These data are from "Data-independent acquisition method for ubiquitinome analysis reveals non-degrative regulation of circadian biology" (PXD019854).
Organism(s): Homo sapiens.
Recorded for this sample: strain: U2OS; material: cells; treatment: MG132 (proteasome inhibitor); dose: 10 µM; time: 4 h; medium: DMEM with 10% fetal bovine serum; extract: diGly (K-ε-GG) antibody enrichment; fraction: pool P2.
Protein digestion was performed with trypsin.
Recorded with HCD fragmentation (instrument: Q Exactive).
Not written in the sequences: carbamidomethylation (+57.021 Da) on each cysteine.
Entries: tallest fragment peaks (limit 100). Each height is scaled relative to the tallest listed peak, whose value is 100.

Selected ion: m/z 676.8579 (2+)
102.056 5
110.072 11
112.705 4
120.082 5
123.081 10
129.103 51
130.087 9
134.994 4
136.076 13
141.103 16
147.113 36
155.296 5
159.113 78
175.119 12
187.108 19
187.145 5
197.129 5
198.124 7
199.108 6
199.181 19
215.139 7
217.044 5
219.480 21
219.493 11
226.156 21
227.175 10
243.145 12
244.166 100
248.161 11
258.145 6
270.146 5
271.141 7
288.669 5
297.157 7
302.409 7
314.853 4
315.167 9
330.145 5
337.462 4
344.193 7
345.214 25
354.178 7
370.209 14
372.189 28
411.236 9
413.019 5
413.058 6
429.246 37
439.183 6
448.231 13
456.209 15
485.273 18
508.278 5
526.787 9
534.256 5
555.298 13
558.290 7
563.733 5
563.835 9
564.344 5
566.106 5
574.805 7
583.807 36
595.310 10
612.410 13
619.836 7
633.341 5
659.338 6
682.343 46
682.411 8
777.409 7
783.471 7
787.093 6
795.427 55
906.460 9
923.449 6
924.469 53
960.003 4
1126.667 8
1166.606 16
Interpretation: SVK[+114.0429]EISSYTPK
Confidence in the match: 0.99
Modified residues: a diglycine remnant of ubiquitin on K3 | Molecular formula: C59H97N15O21 | Theoretical neutral mass: 1351.6983 Da | Source protein: Probable helicase senataxin (SETX, Q7Z333) | Order not shown by the fragments: none
Explained peaks: 102.056 (imm E), 129.103 (y1-H2O), 130.087 (y1-NH3), 136.076 (imm Y), 147.113 (y1), 159.113 (a2), 187.108 (b2), 199.108 (int TP), 226.156 (y2-H2O), 244.166 (y2), 344.193 (int K[+114.0429]E-CO), 345.214 (y3), 354.178 (int K[+114.0429]E-H2O), 372.189 (int K[+114.0429]E), 411.236 (b3-H2O), 429.246 (b3), 439.183 (int SSYT), 485.273 (int K[+114.0429]EI), 508.278 (y4), 558.290 (b4), 574.805 (y9-H2O²⁺), 583.807 (y9²⁺), 595.310 (y5), 633.341 (y10²⁺), 682.343 (y6), 777.409 (y7-H2O), 795.427 (y7), 906.460 (y8-H2O), 924.469 (y8), 1166.606 (y9)